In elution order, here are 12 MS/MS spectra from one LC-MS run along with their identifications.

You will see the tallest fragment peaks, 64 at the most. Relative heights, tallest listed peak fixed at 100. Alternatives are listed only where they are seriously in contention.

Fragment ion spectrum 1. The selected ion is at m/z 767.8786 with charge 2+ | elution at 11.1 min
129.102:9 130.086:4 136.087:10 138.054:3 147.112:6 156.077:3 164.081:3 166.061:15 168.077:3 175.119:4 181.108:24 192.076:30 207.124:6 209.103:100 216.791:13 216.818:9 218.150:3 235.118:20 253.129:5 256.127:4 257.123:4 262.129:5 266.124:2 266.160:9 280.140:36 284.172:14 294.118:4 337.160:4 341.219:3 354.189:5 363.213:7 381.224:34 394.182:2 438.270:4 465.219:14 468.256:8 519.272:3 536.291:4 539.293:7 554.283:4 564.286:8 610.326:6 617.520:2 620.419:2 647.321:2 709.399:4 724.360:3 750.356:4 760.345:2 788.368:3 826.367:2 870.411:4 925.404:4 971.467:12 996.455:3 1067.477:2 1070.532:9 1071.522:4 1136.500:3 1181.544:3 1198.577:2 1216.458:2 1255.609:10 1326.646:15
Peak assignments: y1-H2O = 129.102; y1-NH3 = 130.086; y1 = 147.112; a2 = 181.108; int(PH-CO) = 207.124; b2 = 209.103; int(PH) = 235.118; int(ASP) = 256.127; int(AGQ) = 257.123; b3-H2O = 262.129; int(HAG) = 266.124; y2-H2O = 266.160; b3 = 280.140; y2 = 284.172; b4 = 337.160; y3-H2O = 363.213; y3 = 381.224; int(HAGQ) = 394.182; b5 = 465.219; y4 = 468.256; a6 = 536.291; y5 = 539.293; b6 = 564.286; y6 = 610.326; b7-H2O = 647.321; y7 = 709.399; y8 = 870.411; y9 = 971.467; b10 = 996.455; y10 = 1070.532; y11 = 1198.577; y12 = 1255.609; y13 = 1326.646
Best match: AHAGQVTC[+58.0055]VAASPHK (0.90)
Protein match: Methylosome protein WDR77 (Wdr77, Q99J09)
Species: Mus musculus

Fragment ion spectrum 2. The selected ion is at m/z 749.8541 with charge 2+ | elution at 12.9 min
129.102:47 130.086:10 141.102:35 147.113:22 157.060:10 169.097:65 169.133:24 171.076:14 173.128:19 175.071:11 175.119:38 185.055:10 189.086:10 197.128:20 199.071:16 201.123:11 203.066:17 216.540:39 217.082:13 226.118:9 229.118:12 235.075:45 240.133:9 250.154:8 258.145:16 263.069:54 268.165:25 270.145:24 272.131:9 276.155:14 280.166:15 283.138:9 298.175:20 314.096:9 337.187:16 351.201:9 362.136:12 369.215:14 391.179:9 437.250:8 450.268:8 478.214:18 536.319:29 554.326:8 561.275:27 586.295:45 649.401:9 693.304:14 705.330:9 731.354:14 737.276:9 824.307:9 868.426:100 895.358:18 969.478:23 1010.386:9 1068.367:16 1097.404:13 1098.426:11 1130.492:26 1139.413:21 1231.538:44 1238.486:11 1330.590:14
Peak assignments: a2 = 141.102; b2 = 169.097; y1 = 175.119; b3-H2O = 250.154; b3 = 268.165; int(PVT-H2O) = 280.166; int(PGQ) = 283.138; int(PVT) = 298.175; b4-H2O = 351.201; int(VTC[+58.0055]) = 362.136; b4 = 369.215; y5 = 586.295; y13-H2O++ = 705.330; y8 = 868.426; y9 = 969.478; y10 = 1130.492; y11 = 1231.538; y12 = 1330.590
Best match: APVTC[+58.0055]TPGQPGQER (0.90)
Protein match: Mitochondrial ribosome-associated GTPase 2 (Mtg2, A2AFK4)
Species: Mus musculus

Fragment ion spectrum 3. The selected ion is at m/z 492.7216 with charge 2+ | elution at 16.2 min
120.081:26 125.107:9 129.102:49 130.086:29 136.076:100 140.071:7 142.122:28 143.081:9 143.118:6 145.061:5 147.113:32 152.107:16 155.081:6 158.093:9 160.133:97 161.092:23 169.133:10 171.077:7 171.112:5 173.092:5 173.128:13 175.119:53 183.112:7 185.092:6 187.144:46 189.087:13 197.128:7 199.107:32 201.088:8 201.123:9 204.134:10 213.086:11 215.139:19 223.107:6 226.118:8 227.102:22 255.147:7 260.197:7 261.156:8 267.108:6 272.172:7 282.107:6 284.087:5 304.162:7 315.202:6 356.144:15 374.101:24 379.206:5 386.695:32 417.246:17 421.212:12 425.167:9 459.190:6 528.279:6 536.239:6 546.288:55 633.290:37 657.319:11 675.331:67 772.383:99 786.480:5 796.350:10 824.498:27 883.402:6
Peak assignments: y1-H2O = 129.102; y1-NH3 = 130.086; Imm-Y = 136.076; y1 = 147.113; a2 = 161.092; b2-H2O = 171.077; b2 = 189.087; y2 = 260.197; int(PDC[+58.0055]) = 374.101; y3 = 421.212; y4 = 536.239; y5 = 633.290; y6 = 796.350
Best match: TSYPDC[+58.0055]IK (0.90)

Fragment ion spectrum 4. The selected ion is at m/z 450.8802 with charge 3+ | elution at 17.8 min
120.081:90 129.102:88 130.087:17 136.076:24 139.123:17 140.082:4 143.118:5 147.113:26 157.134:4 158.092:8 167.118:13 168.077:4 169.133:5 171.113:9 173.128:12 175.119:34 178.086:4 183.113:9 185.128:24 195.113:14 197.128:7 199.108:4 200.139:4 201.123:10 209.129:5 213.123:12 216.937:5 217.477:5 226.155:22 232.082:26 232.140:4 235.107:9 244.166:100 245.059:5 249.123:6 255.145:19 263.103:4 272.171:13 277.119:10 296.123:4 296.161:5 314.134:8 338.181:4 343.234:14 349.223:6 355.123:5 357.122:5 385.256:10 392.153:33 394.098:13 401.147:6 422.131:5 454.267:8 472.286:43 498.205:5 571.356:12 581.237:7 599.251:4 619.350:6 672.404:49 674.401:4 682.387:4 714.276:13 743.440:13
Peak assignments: Imm-F = 120.081; y1-H2O = 129.102; y1-NH3 = 130.087; y1 = 147.113; y2-H2O = 226.155; y2 = 244.166; int(PTD-H2O) = 296.123; int(PTD) = 314.134; y3 = 343.234; b3-H2O = 401.147; y4-H2O = 454.267; b4-H2O = 498.205; b5-H2O = 599.251; y5 = 619.350; b6-H2O = 714.276
Best match: EC[+58.0055]KPTDFEVPK (0.90)
Protein match: Nucleolar protein 9 (Nop9, Q8BMC4)
Species: Mus musculus

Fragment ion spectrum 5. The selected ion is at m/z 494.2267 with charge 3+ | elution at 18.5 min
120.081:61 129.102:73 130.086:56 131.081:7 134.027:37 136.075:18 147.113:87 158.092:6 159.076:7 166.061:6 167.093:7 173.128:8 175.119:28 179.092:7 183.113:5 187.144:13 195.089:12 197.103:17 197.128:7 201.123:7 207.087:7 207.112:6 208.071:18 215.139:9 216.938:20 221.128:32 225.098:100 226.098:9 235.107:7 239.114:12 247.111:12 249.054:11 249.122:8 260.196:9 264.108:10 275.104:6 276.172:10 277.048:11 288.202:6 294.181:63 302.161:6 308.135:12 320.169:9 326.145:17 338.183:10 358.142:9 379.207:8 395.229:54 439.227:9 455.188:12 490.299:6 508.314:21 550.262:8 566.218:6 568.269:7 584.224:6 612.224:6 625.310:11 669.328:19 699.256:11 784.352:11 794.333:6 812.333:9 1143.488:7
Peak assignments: Imm-F = 120.081; y1-H2O = 129.102; y1-NH3 = 130.086; y1 = 147.113; a2 = 173.128; b2-H2O = 183.113; int(LT-CO) = 187.144; int(SH-CO) = 197.103; int(LT-H2O) = 197.128; b2 = 201.123; int(SH-H2O) = 207.087; int(LT) = 215.139; int(TF-CO) = 221.128; int(SH) = 225.098; int(HT) = 239.114; int(C[+58.0055]L-CO) = 247.111; int(DC[+58.0055]-CO) = 249.054; int(TF) = 249.122; int(C[+58.0055]L) = 275.104; y2-H2O = 276.172; int(DC[+58.0055]) = 277.048; y2 = 294.181; int(SHT-H2O) = 308.135; b3-H2O = 320.169; int(SHT) = 326.145; b3 = 338.183; y3 = 395.229; b4 = 439.227; int(SHTE) = 455.188; y4-H2O = 490.299; y4 = 508.314; b5-H2O = 550.262; b5 = 568.269; y5 = 669.328; y6 = 784.352; b7-H2O = 794.333; b7 = 812.333; y9 = 1143.488
Best match: ISHTEEDC[+58.0055]LTFK (0.90)
Protein match: Complement C3 (C3, P01027)
Species: Mus musculus

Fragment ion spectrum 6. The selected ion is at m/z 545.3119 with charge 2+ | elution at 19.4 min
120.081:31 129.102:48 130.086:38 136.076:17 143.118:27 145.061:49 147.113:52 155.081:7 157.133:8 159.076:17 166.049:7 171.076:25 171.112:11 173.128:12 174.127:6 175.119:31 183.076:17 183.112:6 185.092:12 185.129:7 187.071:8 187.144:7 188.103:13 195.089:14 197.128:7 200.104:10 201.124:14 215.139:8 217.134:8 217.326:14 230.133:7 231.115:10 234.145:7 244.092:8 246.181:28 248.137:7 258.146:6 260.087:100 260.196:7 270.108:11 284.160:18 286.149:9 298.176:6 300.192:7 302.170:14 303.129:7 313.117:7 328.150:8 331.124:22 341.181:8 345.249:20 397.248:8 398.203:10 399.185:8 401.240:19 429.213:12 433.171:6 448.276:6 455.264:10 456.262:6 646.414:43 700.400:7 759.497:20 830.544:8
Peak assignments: y1-H2O = 129.102; y1-NH3 = 130.086; b2 = 145.061; y1 = 147.113; int(GDA) = 244.092; y2 = 246.181; b3 = 260.087; int(TTV-H2O) = 284.160; int(TVV) = 300.192; int(TTV) = 302.170; a4 = 303.129; b4-H2O = 313.117; b4 = 331.124; y3 = 345.249; int(TTVV) = 401.240; y6 = 646.414; y7 = 759.497
Best match: SGDALTTVVVK (0.99)
Modified residues: none
Protein match: Smad nuclear-interacting protein 1 (Snip1, Q8BIZ6)
Species: Mus musculus

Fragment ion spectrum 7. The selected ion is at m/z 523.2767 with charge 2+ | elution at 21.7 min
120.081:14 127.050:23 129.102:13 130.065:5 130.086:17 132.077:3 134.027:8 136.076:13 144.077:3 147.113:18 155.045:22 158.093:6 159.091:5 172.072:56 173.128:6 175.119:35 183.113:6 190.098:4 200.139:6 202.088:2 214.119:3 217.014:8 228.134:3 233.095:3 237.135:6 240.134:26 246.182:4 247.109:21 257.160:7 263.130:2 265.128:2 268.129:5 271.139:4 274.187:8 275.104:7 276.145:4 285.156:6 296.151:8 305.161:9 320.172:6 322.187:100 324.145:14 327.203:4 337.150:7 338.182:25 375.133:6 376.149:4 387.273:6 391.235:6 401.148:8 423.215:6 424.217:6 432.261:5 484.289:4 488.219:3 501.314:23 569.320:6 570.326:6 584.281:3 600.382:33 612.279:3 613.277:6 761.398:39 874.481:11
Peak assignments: a2 = 144.077; b2-NH3 = 155.045; y1-NH3 = 158.093; b2 = 172.072; y1 = 175.119; a3 = 257.160; b3-NH3 = 268.129; y2 = 274.187; b3 = 285.156; int(VNL) = 327.203; int(C[+58.0055]VN) = 375.133; y3 = 387.273; y4-NH3 = 484.289; int(NLC[+58.0055]V) = 488.219; y4 = 501.314; y5 = 600.382; y6 = 761.398; y7 = 874.481
Best match: GNLC[+58.0055]VNLVR (0.90)

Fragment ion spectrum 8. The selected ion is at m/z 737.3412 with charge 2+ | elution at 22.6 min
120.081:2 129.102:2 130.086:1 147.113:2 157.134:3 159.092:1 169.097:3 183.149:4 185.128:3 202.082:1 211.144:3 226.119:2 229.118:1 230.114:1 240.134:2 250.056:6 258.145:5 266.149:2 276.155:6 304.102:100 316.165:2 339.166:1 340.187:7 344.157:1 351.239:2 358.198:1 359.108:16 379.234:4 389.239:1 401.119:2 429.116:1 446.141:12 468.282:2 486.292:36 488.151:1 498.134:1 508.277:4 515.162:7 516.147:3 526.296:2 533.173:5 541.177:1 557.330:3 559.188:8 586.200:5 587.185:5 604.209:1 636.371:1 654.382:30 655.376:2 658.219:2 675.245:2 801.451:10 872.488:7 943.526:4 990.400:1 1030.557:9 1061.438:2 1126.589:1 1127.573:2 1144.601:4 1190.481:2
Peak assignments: Imm-F = 120.081; a2 = 157.134; b2 = 185.128; y7 = 990.400; y8 = 1061.438; y9 = 1190.481
Best match: ALVEAC[+58.0055]NEFYTR (0.90)
Protein match: Poly [ADP-ribose] polymerase 2 (Parp2, O88554)
Species: Mus musculus

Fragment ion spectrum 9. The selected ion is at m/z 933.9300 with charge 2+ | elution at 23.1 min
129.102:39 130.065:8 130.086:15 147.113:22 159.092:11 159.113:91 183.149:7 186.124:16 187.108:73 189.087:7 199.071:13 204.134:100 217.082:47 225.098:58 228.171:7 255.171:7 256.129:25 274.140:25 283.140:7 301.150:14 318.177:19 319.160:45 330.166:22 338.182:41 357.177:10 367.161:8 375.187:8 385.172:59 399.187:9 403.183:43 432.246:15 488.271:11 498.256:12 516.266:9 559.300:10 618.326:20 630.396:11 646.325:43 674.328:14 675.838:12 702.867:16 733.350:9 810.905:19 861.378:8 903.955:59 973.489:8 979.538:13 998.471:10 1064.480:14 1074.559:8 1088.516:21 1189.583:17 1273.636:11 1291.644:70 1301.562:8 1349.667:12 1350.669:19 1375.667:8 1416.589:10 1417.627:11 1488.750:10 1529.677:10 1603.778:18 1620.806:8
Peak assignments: b2 = 225.098; b3 = 338.182; y6 = 630.396; y9 = 979.538; y11 = 1301.562; y12 = 1416.589; y13 = 1529.677
Best match: SHLLDC[+58.0055]C[+58.0055]PHDILAGTR (0.90)
Protein match: Putative RNA-binding protein Luc7-like 1 (Luc7l, Q9CYI4)
Species: Mus musculus

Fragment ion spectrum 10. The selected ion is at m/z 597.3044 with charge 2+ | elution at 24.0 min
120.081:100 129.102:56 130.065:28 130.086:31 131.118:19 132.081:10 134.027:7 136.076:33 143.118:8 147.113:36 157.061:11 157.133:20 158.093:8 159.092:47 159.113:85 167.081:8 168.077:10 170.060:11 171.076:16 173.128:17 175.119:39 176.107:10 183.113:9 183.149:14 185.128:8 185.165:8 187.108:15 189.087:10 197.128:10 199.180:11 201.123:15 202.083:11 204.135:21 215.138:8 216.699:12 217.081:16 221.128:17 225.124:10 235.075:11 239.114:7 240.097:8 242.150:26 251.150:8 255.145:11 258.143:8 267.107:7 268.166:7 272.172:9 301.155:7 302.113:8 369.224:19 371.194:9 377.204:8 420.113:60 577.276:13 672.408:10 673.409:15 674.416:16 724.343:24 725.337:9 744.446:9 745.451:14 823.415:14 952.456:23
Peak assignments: Imm-F = 120.081; y1-NH3 = 158.093; y1 = 175.119; b2-NH3 = 225.124; b2 = 242.150; b3 = 371.194; y5 = 577.276; y6 = 724.343; y7 = 823.415; y8 = 952.456
Best match: LQEVFGC[+58.0055]AIR (0.90)
Protein match: Arginine--tRNA ligase, cytoplasmic (Rars1, Q9D0I9)
Species: Mus musculus

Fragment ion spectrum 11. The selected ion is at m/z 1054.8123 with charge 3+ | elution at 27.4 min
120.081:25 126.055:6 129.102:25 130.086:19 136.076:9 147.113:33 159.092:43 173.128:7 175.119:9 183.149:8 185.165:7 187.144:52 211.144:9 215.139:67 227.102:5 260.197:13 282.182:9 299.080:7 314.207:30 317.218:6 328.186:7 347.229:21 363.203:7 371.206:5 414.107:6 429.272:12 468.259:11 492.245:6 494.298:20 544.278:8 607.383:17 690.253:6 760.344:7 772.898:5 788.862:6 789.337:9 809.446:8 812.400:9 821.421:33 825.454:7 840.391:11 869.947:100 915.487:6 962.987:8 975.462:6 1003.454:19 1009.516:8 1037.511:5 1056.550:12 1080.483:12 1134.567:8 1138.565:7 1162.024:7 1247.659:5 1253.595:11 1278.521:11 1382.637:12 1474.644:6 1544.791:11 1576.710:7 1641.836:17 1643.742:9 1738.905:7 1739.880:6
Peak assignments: Imm-F = 120.081; y1-H2O = 129.102; y1-NH3 = 130.086; Imm-Y = 136.076; y1 = 147.113; a2 = 187.144; b2 = 215.139; int(PE) = 227.102; y2 = 260.197; int(C[+58.0055]H) = 299.080; b3 = 314.207; int(VLD) = 328.186; y3 = 347.229; int(DC[+58.0055]H) = 414.107; y4 = 494.298; y5 = 607.383; y13++ = 760.344; y14++ = 788.862; y7 = 809.446; a7 = 812.400; b7 = 840.391; a8 = 975.462; b8 = 1003.454; y9 = 1009.516; y19++ = 1080.483; y10 = 1138.565; y20++ = 1162.024; y11 = 1253.595; b22++ = 1278.521; y12 = 1382.637; y25++ = 1474.644; y14 = 1576.710
Best match: TLVLDC[+58.0055]HYPEDEIGHEDEAESDIFSIK (0.90)
Protein match: Complement component 1 Q subcomponent-binding protein, mitochondrial (C1qbp, O35658)
Species: Mus musculus

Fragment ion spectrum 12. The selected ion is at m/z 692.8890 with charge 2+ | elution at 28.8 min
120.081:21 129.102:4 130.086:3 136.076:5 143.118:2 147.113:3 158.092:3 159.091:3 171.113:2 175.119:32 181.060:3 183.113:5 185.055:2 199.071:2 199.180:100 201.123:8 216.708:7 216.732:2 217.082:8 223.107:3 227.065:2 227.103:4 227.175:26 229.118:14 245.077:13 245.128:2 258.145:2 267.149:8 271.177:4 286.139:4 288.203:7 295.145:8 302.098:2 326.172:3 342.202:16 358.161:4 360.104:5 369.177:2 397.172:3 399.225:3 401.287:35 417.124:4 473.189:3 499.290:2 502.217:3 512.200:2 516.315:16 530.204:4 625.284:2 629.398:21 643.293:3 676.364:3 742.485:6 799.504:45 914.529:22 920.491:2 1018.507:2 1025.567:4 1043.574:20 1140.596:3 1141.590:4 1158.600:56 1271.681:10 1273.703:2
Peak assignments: int(GL-CO) = 143.118; y1-NH3 = 158.092; int(GL) = 171.113; y1 = 175.119; a2 = 199.180; int(LD-CO) = 201.123; int(DE-CO) = 217.082; int(DE-H2O) = 227.065; b2 = 227.175; int(LD) = 229.118; int(DE) = 245.077; y2-NH3 = 271.177; int(DGL) = 286.139; y2 = 288.203; int(EDG) = 302.098; b3 = 342.202; int(LDE) = 358.161; int(DED) = 360.104; int(DGLL) = 399.225; y3 = 401.287; int(DEDG) = 417.124; int(LDED) = 473.189; y4-NH3 = 499.290; y4 = 516.315; b6-H2O = 625.284; y5 = 629.398; b6 = 643.293; y6 = 742.485; y7 = 799.504; y8 = 914.529; y9-H2O = 1025.567; y9 = 1043.574; y10-H2O = 1140.596; y10 = 1158.600; y11 = 1271.681
Best match: ILDEDGLLDLIR (0.99)
Modified residues: none
Protein match: Replication factor C subunit 1 (Rfc1, P35601)
Species: Mus musculus

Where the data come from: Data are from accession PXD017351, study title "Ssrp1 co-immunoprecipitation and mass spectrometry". Sample source (organism): Mus musculus. The study asks how the histone H2A/H2B chaperone FACT silences endogenous retroviruses in mouse embryonic stem cells. To find Ssrp1 interaction partners, HA-tagged Ssrp1 was immunoprecipitated from mouse embryonic stem cells and compared with cells expressing the HA tag alone. Recorded for this sample: strain: E14 embryonic stem cells; material: cells; treatment: bait: 3HA-Ssrp1; extract: anti-HA immunoprecipitation. Protein cleavage by trypsin. Tandem mass spectra were obtained on Q Exactive by means of HCD fragmentation.